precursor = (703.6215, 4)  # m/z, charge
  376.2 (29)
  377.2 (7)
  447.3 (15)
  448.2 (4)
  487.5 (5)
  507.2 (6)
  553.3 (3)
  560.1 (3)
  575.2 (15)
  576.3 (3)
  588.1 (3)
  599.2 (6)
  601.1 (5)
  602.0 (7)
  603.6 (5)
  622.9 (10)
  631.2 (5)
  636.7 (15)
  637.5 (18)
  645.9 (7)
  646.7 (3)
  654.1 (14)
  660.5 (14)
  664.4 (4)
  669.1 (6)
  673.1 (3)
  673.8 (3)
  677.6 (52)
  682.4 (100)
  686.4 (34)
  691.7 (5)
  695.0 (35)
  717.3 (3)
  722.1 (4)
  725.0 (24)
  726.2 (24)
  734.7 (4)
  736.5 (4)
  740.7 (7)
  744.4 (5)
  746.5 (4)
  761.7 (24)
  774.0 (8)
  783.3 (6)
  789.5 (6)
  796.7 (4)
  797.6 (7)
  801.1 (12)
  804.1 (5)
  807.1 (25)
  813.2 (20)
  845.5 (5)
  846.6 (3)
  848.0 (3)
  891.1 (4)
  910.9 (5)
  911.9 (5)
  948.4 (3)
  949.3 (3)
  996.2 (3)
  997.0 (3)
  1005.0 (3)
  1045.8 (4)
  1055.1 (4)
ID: [+229.1629]-QTTAPATMSTAASGTTMGLVEQAK[+229.1629]
Certainty: 99%
Other candidates: none found
Mods: a TMT 6/10/11-plex tag on the N-terminus and a TMT 6/10/11-plex tag on K24; Chemical formula: C112[13C]8H205N29[15N]2O41S2; Calculated monoisotopic mass: 2810.4560 Da; Intensity explained: 41%; Bond coverage: 8 of 23; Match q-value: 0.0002; Source protein: Calcium/calmodulin-dependent protein kinase type II subunit beta (Camk2b, P28652); Protein's organism: Mus musculus; Precursor neutral mass: 2810.457 Da
What each peak is:
  376.2 (29) y1
  377.2 (7) y1 iso1
  447.3 (15) y2
  448.2 (4) y2 iso1
  487.5 (5) n/a
  507.2 (6) n/a
  553.3 (3) n/a
  560.1 (3) n/a
  575.2 (15) y3
  576.3 (3) y3 iso1
  588.1 (3) n/a
  599.2 (6) n/a
  601.1 (5) n/a
  602.0 (7) n/a
  603.6 (5) n/a
  622.9 (10) n/a
  631.2 (5) b4
  636.7 (15) n/a
  637.5 (18) n/a
  645.9 (7) n/a
  646.7 (3) n/a
  654.1 (14) y10++
  660.5 (14) n/a
  664.4 (4) n/a
  669.1 (6) n/a
  673.1 (3) n/a
  673.8 (3) n/a
  677.6 (52) n/a
  682.4 (100) y11++
  686.4 (34) y4-H2O
  691.7 (5) n/a
  695.0 (35) n/a
  717.3 (3) n/a
  722.1 (4) n/a
  725.0 (24) b13++
  726.2 (24) n/a
  734.7 (4) n/a
  736.5 (4) n/a
  740.7 (7) n/a
  744.4 (5) n/a
  746.5 (4) n/a
  761.7 (24) y13++
  774.0 (8) n/a
  783.3 (6) n/a
  789.5 (6) n/a
  796.7 (4) n/a
  797.6 (7) n/a
  801.1 (12) n/a
  804.1 (5) n/a
  807.1 (25) n/a
  813.2 (20) n/a
  845.5 (5) n/a
  846.6 (3) n/a
  848.0 (3) n/a
  891.1 (4) y16++
  910.9 (5) n/a
  911.9 (5) n/a
  948.4 (3) n/a
  949.3 (3) n/a
  996.2 (3) n/a
  997.0 (3) n/a
  1005.0 (3) n/a
  1045.8 (4) n/a
  1055.1 (4) n/a

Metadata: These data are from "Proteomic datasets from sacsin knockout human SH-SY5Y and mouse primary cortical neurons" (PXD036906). Sample origin: Mus musculus. The proteins were cleaved with trypsin. Fragmentation was carried out by CID. The fragment scans are low resolution (about ±0.5 m/z).